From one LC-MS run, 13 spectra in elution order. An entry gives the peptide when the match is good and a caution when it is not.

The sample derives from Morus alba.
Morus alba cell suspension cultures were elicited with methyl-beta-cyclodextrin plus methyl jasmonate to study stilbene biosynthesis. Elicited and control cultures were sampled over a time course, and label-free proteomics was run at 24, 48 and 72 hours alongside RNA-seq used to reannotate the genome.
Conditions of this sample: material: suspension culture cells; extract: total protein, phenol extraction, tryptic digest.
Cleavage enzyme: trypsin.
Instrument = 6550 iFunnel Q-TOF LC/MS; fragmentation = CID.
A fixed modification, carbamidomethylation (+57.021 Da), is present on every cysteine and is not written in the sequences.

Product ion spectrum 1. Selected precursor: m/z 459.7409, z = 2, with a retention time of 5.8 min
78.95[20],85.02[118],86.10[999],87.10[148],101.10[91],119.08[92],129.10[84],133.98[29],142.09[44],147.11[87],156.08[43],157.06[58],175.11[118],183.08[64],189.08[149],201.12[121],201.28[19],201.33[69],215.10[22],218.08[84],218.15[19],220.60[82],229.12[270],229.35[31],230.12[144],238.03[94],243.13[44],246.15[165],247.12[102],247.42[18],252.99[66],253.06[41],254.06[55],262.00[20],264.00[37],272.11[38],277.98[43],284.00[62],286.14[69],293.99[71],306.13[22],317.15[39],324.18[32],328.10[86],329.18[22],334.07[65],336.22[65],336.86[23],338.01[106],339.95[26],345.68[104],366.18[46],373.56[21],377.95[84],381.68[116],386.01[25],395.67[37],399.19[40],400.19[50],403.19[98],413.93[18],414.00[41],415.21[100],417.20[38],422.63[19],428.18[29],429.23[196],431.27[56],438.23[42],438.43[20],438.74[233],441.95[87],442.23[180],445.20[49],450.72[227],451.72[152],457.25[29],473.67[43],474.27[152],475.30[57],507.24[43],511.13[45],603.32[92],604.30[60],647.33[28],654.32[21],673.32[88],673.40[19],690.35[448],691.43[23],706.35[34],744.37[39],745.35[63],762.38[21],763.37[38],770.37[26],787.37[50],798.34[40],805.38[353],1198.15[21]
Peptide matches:
- IDSEGK(+43.01)AR, fair, 80%
Explained peaks: imm. L/I = 86.10; imm. L/I iso1 = 87.10; a(2) = 201.12; b(2) = 229.12; y(2) = 246.15; y(6) 2+ = 345.68; y(7) 2+ = 403.19; int. SEGK(+43.01) = 445.20; p-H2O 2+ = 450.72; y(4)-NH3 = 457.25; y(4) = 474.27; y(5) = 603.32; b(6) = 673.32; y(6) = 690.35; y(7)-H2O = 787.37; y(7) = 805.38

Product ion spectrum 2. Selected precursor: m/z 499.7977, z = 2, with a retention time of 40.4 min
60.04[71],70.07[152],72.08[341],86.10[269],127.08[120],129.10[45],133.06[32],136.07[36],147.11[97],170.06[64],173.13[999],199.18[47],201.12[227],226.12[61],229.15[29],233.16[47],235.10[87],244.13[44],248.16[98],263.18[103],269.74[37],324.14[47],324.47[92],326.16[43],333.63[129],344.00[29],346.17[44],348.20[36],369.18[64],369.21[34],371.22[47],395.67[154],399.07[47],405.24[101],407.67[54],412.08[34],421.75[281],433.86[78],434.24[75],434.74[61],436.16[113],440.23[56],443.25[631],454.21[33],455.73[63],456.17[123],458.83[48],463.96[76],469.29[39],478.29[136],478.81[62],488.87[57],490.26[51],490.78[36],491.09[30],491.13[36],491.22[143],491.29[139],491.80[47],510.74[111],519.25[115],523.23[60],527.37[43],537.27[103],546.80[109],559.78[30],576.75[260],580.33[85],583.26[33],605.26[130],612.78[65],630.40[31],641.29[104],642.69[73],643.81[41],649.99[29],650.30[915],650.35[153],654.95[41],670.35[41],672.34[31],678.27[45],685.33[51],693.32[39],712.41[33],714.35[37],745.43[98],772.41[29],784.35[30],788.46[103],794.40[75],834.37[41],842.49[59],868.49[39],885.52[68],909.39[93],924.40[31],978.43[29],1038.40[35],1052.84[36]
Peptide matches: none found

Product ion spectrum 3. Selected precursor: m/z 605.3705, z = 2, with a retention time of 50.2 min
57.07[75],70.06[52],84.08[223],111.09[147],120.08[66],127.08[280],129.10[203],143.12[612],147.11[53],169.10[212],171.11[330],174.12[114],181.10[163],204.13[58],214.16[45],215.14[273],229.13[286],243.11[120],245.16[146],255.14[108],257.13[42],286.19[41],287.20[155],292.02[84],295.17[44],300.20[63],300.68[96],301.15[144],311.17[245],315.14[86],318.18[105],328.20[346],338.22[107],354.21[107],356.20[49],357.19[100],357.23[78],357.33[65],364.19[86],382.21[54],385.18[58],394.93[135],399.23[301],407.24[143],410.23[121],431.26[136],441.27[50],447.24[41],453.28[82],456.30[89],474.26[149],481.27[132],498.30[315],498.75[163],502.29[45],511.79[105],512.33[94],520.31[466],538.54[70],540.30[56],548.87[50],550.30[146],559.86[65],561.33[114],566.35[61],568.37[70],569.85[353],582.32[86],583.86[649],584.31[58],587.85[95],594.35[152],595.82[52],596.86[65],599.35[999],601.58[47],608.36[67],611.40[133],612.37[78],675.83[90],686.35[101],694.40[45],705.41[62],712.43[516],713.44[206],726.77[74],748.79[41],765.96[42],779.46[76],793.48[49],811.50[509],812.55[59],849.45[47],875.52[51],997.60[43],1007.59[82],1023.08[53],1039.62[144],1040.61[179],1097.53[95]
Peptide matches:
- AVGK(+43.01)VLPALNGK, good, 90%
Modified residues: carbamylation on K4
Theoretical neutral mass: 1208.7241 Da
Error: +1.9 ppm
Cleavages seen: 10 of 11
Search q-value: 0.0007
Explained peaks: imm. K-NH3 = 84.08; y(1)-H2O = 129.10; a(2) = 143.12; y(1) = 147.11; int. PA = 169.10; b(2) = 171.11; y(2) = 204.13; int. GK(+43.01) = 229.13; y(3)-NH3 = 301.15; y(3) = 318.18; b(4)-NH3 = 382.21; b(4) = 399.23; y(4) = 431.26; b(5)-NH3 = 481.27; b(5) = 498.30; y(5) = 502.29; y(10) 2+ = 520.31; y(11)-NH3 2+ = 561.33; y(11) 2+ = 569.85; y(6)-NH3 = 582.32; b(6)-NH3 = 594.35; p-NH3 2+ = 596.86; y(6) = 599.35; b(6) = 611.40; y(7) = 712.43; y(8) = 811.50; b(9)-NH3 = 875.52; y(10) = 1039.62

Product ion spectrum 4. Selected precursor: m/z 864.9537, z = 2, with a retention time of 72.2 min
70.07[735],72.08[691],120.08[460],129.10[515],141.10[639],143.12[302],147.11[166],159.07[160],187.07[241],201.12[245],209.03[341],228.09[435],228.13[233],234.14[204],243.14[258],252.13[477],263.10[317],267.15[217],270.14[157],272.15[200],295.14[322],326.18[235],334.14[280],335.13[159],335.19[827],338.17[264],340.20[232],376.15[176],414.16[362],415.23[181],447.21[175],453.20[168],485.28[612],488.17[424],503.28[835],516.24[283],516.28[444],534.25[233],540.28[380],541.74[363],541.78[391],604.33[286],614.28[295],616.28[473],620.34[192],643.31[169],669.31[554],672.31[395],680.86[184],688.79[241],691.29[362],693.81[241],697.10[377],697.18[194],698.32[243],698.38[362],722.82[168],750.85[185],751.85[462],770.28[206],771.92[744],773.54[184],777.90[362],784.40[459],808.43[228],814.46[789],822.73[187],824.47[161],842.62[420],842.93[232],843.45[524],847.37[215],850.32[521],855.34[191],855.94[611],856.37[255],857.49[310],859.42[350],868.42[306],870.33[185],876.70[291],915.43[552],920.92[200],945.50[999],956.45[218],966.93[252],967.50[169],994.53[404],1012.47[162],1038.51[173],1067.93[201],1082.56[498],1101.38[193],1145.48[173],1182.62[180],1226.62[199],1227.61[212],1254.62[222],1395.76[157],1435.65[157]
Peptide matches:
- ADFISLHMPLTPATSK, firm, 99%
Modified residues: none
Theoretical neutral mass: 1727.8916 Da
Error: +0.7 ppm
Cleavages seen: 12 of 15
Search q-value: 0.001
Explained peaks: imm. P = 70.07; imm. F = 120.08; y(1)-H2O = 129.10; y(1) = 147.11; a(2) = 159.07; b(2) = 187.07; y(2) = 234.14; int. TPA-H2O = 252.13; int. TPA = 270.14; b(3) = 334.14; y(3) = 335.19; y(5)-H2O = 485.28; y(5) = 503.28; b(5)-H2O = 516.24; b(5) = 534.25; y(10) 2+ = 541.78; y(6) = 604.33; y(13) 2+ = 698.38; y(14) 2+ = 771.92; b(7) = 784.40; y(8) = 814.46; p-H2O 2+ = 855.94; b(8) = 915.43; y(9) = 945.50; b(9) = 1012.47; y(10) = 1082.56; b(11) = 1226.62; y(13) = 1395.76

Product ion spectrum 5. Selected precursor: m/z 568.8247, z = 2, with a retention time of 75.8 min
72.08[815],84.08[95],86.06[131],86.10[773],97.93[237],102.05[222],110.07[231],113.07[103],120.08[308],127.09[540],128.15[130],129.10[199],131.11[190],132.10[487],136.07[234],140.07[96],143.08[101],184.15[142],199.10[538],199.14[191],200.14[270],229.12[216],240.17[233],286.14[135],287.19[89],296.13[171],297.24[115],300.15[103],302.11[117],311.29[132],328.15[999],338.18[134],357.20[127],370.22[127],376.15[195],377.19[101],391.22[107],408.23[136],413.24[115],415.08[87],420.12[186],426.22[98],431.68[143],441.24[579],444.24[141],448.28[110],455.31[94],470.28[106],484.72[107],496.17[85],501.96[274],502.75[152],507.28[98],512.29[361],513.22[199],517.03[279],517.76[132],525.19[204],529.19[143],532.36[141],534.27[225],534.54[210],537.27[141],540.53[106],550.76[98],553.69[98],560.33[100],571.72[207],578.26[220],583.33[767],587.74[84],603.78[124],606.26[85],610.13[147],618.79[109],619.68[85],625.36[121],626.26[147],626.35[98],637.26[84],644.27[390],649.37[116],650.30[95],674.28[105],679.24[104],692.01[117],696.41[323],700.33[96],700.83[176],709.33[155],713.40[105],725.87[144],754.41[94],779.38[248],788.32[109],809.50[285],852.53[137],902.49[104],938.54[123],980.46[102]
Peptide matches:
- (+27.99)-AVELIASHLR, good, 85%
Modified residues: formylation on the N-terminus
Theoretical neutral mass: 1135.6350 Da
Error: -0.1 ppm
Cleavages seen: 5 of 9
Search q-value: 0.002
Explained peaks: imm. V = 72.08; imm. L/I = 86.10; imm. E = 102.05; imm. H = 110.07; b(2) = 199.10; int. ASH = 296.13; b(3) = 328.15; b(4) = 441.24; y(4) = 512.29; y(5) = 583.33; b(6) = 625.36; y(6) = 696.41; y(7) = 809.50; y(8) = 938.54

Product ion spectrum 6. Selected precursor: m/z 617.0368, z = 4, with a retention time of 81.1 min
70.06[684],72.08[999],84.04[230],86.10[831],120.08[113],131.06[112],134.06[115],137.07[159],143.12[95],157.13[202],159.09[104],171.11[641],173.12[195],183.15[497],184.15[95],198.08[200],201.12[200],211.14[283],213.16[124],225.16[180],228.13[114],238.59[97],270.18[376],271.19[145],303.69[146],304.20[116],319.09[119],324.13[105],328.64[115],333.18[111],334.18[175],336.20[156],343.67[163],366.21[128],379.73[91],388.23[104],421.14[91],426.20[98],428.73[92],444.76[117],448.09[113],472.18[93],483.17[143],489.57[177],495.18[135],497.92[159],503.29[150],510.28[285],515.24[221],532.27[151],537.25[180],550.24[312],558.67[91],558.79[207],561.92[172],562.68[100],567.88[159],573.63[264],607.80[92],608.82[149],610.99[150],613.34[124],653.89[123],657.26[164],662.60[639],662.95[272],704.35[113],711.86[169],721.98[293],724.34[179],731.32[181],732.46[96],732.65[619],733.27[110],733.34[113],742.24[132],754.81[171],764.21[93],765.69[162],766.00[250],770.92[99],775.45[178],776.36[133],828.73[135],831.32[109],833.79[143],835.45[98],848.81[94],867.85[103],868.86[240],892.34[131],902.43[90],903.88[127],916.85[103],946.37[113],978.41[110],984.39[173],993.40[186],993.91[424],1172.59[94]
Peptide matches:
- GLVPLPGSNNESWCQGLDGLASR with a calcium ion in place of two protons (+37.947 Da) (unlocalised), tentative, 40%
Explained peaks: imm. P = 70.06; imm. V = 72.08; imm. L/I = 86.10; a(2) = 143.12; imm. W = 159.09; b(2) = 171.11; b(3) = 270.18; y(6) 2+ = 328.64; y(3) = 333.18; y(5) = 503.29; b(9) = 835.45; y(18)-H2O 2+ = 984.39; y(18) 2+ = 993.40; y(18) 2+ iso1 = 993.91

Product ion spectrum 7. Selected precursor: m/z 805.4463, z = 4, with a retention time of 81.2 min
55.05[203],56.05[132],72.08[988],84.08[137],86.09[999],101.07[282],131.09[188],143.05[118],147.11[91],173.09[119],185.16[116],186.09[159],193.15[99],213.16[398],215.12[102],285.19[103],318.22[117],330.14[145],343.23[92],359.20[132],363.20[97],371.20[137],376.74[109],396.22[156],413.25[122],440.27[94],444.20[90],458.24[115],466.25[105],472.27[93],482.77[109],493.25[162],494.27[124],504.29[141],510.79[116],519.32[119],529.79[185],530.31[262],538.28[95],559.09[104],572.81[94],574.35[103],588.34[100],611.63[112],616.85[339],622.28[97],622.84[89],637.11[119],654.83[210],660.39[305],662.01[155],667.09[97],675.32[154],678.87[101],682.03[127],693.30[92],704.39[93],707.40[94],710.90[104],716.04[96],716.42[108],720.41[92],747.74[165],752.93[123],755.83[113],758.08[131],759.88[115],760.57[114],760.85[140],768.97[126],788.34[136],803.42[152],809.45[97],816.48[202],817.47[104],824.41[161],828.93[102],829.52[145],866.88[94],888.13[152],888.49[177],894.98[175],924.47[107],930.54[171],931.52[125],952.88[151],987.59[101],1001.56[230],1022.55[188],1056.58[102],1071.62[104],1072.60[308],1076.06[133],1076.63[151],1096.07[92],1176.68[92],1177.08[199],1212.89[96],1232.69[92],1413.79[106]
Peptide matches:
- LVQIEHALTAVGSGQTSLGIK(+43.01)AANGVVIATEK, speculative, 35%
Explained peaks: imm. V = 72.08; imm. K-NH3 = 84.08; imm. L/I = 86.09; y(1) = 147.11; a(2) = 185.16; b(2) = 213.16; b(7) 2+ = 396.22; int. GIK(+43.01)A = 413.25; b(9)-H2O 2+ = 494.27; b(10)-H2O 2+ = 529.79; b(11) 2+ = 588.34; b(12) 2+ = 616.85; y(6) = 660.39; y(21) 3+ = 682.03; y(14) 2+ = 707.40; b(6) = 720.41; b(16) 2+ = 803.42; y(8) = 816.48; b(18)-NH3 2+ = 894.98; y(9) = 930.54; y(10) = 1001.56; y(21) 2+ = 1022.55; y(11) = 1072.60; b(10) = 1076.63; b(12) = 1232.69; y(14) = 1413.79

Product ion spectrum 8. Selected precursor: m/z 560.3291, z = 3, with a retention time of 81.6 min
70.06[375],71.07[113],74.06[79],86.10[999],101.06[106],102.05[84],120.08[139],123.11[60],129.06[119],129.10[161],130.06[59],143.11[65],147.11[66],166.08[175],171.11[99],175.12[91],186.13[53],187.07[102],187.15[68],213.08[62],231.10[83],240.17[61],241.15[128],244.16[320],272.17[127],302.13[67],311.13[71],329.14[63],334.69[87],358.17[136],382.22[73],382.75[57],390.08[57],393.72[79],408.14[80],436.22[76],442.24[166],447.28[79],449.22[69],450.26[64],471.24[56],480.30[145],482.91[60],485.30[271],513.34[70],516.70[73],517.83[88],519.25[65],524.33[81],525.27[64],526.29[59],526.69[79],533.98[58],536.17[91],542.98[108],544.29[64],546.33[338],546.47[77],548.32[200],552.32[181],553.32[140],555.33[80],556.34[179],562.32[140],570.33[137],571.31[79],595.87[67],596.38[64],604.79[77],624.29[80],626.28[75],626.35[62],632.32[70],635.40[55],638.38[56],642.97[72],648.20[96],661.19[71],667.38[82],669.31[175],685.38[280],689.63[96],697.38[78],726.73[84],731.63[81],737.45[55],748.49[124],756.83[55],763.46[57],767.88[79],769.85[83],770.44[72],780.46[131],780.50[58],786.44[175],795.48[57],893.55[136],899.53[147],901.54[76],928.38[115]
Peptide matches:
- (+43.01)-EGKLVPLLTEAGALPK, fair, 65%
- EGK(+43.01)LVPLLTEAGALPK, speculative, 15%
Positional isomers that this scan does not fully resolve.
Explained peaks for the leading candidate: imm. P = 70.06; y(1) 2+ = 74.06; imm. L/I = 86.10; imm. E = 102.05; y(1) = 147.11; int. TE = 231.10; y(2) = 244.16; int. TEA = 302.13; b(3) = 358.17; b(7)-NH3 2+ = 382.22; y(8) 2+ = 393.72; b(8) 2+ = 447.28; y(9) 2+ = 450.26; y(5) = 485.30; y(11)-H2O 2+ = 546.33; b(5)-H2O = 552.32; b(10)-H2O 2+ = 553.32; y(11) 2+ = 555.33; y(6) = 556.34; b(10) 2+ = 562.32; b(5) = 570.33; y(12)-H2O 2+ = 595.87; b(12) 2+ = 626.35; b(6) = 667.38; y(7) = 685.38; b(7) = 780.46; y(8) = 786.44; b(8) = 893.55; y(9) = 899.53

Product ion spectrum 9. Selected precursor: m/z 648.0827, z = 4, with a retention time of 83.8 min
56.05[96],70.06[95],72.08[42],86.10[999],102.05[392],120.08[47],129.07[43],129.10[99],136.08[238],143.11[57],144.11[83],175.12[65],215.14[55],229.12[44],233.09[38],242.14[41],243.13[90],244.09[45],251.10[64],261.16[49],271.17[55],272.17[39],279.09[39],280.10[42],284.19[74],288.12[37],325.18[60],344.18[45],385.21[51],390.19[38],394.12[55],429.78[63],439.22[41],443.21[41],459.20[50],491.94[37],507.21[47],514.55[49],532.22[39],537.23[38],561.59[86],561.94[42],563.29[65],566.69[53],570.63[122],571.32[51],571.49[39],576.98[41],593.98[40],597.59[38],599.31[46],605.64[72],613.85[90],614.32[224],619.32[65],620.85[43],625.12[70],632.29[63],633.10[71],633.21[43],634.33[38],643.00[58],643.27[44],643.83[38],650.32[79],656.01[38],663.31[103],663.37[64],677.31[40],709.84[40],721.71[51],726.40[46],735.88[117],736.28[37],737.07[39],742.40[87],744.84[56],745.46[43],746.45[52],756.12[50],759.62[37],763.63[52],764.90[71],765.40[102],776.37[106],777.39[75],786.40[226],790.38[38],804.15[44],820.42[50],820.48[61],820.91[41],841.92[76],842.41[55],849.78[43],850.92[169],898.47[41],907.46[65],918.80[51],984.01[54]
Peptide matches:
- YDDIVGILETDDVK(+43.01)DLKPLNDR, fair, 70%
- YDDIVGILETDDVKDLK(+43.01)PLNDR, speculative, 15%
Positional isomers that this scan does not fully resolve.
Explained peaks for the leading candidate: imm. P = 70.06; imm. V = 72.08; imm. L/I = 86.10; imm. E = 102.05; imm. Y = 136.08; y(1) = 175.12; int. LE-CO = 215.14; int. LE = 243.13; a(2) = 251.10; int. VK(+43.01) = 271.17; b(2) = 279.09; int. GIL = 284.19; int. LET = 344.18; b(3) = 394.12; int. DDIV = 443.21; int. LETD = 459.20; b(4) = 507.21; y(5) = 614.32; y(10) 2+ = 620.85; y(16) 3+ = 643.00; y(12) 2+ = 735.88; y(6) = 742.40; b(7) = 776.37; y(13)-H2O 2+ = 777.39; y(13) 2+ = 786.40; y(14)-H2O 2+ = 841.92; y(14)-NH3 2+ = 842.41; y(14) 2+ = 850.92; y(15) 2+ = 907.46; y(17)-NH3 2+ = 984.01

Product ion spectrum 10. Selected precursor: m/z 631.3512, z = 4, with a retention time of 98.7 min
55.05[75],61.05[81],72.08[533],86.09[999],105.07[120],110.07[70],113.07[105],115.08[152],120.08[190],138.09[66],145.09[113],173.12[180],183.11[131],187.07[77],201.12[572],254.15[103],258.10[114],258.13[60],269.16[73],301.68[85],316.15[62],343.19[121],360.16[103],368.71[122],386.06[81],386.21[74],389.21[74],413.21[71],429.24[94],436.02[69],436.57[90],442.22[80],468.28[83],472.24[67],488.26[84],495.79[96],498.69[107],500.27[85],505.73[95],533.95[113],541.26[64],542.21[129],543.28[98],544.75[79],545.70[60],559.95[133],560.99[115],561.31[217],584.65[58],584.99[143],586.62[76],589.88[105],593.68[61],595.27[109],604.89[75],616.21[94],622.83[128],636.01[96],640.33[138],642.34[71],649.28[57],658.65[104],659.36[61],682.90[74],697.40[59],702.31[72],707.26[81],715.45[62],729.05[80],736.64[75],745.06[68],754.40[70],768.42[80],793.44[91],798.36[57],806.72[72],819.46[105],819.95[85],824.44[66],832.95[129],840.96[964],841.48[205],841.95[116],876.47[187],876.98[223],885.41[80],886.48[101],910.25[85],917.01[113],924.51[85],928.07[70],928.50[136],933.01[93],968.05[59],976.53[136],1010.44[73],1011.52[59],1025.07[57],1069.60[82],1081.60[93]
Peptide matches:
- VTAADLSLAPK(+43.01)LYHLDAVLGHFK, speculative, 35%
Explained peaks: imm. V = 72.08; imm. L/I = 86.09; imm. H = 110.07; imm. F = 120.08; b(2)-H2O = 183.11; b(2) = 201.12; b(3)-H2O = 254.15; b(4) = 343.19; y(4) = 488.26; y(14) 3+ = 560.99; b(16) 3+ = 584.65; b(7)-H2O = 640.33; b(9)-H2O = 824.44; y(14) 2+ = 840.96; b(16) 2+ = 876.47; b(16) 2+ iso1 = 876.98; y(8) = 886.48; y(16)-NH3 2+ = 924.51; y(17) 2+ = 976.53; y(19)-H2O 2+ = 1081.60

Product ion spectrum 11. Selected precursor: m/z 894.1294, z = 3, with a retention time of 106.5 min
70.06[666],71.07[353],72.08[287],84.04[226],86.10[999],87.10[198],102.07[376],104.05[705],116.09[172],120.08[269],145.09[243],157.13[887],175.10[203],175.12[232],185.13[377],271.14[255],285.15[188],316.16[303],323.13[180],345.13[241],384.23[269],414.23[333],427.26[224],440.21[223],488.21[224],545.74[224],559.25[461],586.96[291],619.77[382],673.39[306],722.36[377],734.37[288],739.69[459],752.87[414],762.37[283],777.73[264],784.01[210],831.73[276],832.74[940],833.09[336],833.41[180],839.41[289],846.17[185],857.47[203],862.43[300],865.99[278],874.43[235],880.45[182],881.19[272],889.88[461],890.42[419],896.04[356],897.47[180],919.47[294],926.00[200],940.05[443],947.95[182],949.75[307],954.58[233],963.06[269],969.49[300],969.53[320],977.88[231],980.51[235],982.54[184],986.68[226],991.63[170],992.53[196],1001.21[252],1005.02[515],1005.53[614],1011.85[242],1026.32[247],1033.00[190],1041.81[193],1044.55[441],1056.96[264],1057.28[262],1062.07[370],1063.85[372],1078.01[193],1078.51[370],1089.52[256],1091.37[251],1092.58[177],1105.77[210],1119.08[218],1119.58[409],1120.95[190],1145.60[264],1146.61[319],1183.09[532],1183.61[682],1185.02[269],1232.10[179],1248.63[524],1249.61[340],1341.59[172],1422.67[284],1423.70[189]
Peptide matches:
- AIMQDLATLTGGEVITEELGLNIEK, carrying a sodium ion in place of a proton (+21.982 Da) at an undetermined site, tentative, 40%
Explained peaks: imm. V = 72.08; imm. E-H2O = 84.04; imm. L/I = 86.10; imm. L/I iso1 = 87.10; imm. M = 104.05; a(2) = 157.13; b(2) = 185.13; int. GLN = 285.15; b(3) = 316.16; int. IMQD = 488.21; b(5) = 559.25; y(6) = 673.39; y(23) 3+ = 832.74; y(16) 2+ = 862.43; y(18) 2+ = 969.49; y(19) 2+ = 1005.02; y(9) = 1044.55; y(21) 2+ = 1119.08; y(21) 2+ iso1 = 1119.58; y(10) = 1145.60; y(10) iso1 = 1146.61; y(22) 2+ = 1183.09; y(23) 2+ = 1248.63; b(14) = 1422.67

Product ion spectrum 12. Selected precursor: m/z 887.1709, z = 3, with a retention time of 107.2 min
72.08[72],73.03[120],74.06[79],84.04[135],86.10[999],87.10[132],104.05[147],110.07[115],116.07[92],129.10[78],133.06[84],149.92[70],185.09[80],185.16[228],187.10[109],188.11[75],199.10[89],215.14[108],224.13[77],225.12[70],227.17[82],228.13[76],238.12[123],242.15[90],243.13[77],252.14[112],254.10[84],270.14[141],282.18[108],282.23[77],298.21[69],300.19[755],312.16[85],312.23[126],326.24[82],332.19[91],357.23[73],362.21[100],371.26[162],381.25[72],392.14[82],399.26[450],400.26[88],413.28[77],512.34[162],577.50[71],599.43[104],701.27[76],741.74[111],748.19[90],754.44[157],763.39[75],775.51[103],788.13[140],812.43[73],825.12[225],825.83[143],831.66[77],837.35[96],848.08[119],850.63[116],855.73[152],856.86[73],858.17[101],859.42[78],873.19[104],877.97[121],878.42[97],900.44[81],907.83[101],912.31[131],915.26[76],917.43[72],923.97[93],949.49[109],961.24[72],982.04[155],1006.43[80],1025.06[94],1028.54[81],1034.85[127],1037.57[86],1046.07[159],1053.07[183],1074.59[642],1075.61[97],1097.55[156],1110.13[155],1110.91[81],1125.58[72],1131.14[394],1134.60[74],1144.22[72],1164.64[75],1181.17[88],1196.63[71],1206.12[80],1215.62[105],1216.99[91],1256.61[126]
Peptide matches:
- SVLVLGGAGGVGTHIIQLAKHVFGASK(+43.01), speculative, 20%
- SVLVLGGAGGVGTHIIQLAK(+43.01)HVFGASK, speculative, 15%
Positional isomers that this scan does not fully resolve.
Explained peaks for the leading candidate: imm. V = 72.08; imm. T = 74.06; imm. Q-NH3 = 84.04; imm. L/I = 86.10; imm. L/I iso1 = 87.10; int. LGG = 228.13; b(3)-H2O = 282.18; b(3) = 300.19; int. VLV = 312.23; int. LVL = 326.24; a(4) = 371.26; b(4)-H2O = 381.25; b(4) = 399.26; b(5) = 512.34; b(9) = 754.44; y(19) 2+ = 982.04; y(21)-NH3 2+ = 1037.57; y(21) 2+ = 1046.07; y(22) 2+ = 1074.59; y(23) 2+ = 1131.14

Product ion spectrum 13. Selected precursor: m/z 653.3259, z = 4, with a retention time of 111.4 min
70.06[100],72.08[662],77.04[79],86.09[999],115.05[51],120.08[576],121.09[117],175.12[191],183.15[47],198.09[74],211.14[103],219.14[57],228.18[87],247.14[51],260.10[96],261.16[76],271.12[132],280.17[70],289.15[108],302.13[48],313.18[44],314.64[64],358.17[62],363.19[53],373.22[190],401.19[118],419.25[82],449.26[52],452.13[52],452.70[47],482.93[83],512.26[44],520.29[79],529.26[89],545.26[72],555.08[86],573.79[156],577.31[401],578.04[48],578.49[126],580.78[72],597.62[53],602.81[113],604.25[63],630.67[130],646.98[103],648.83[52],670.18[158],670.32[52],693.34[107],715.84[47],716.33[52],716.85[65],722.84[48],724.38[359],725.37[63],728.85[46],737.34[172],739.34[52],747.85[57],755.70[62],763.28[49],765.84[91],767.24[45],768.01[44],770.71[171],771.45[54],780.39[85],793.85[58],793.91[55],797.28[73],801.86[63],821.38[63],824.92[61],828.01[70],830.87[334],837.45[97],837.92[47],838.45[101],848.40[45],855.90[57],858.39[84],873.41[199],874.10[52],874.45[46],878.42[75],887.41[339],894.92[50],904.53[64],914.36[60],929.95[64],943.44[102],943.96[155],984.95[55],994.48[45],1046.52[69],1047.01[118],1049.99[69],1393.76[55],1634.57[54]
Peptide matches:
- SDVPIITPNELAEADGLLFGFPTR plus a calcium ion in place of two protons (+37.947 Da), site not determined, tentative, 40%
Explained peaks: imm. P = 70.06; imm. V = 72.08; imm. L/I = 86.09; imm. F = 120.08; y(1) = 175.12; y(3) = 373.22; b(5) = 512.26; y(4) = 520.29; y(5) = 577.31; y(21) 4+ = 578.04; y(10) 2+ = 580.78; y(22) 4+ = 602.81; p-H2O 4+ = 648.83; y(13) 2+ = 716.33; y(6) = 724.38; y(7) = 837.45; y(7) iso1 = 838.45; y(18)-NH3 2+ = 984.95; y(19) 2+ = 1049.99